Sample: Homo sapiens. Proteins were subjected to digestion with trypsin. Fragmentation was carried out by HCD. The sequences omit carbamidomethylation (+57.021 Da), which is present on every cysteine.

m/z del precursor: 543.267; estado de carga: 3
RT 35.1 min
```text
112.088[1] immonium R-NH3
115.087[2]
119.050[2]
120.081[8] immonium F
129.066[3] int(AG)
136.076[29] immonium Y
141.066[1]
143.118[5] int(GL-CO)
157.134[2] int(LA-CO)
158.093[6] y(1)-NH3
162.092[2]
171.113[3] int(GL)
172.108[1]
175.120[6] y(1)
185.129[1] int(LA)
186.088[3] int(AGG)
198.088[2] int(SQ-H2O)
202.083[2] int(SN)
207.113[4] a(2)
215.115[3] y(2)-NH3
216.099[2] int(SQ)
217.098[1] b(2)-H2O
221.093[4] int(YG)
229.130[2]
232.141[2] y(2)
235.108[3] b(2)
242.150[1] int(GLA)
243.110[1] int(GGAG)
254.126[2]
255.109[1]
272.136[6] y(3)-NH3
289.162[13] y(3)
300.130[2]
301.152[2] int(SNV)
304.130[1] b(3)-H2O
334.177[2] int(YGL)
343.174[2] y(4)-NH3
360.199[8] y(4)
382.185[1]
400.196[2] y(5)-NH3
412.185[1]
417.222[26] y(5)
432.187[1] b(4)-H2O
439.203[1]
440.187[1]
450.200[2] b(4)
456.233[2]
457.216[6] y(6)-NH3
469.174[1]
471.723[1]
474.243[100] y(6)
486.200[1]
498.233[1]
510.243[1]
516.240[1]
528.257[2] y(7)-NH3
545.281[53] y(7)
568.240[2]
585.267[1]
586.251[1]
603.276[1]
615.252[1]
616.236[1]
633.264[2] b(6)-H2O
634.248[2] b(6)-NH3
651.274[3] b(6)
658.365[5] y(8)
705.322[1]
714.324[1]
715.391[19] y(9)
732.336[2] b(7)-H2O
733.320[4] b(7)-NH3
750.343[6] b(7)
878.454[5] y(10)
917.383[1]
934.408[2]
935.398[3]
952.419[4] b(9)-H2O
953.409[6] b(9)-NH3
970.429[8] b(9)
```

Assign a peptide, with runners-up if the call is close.
1. FSSQSNVYGLAGGAGGR	almost certain, 99%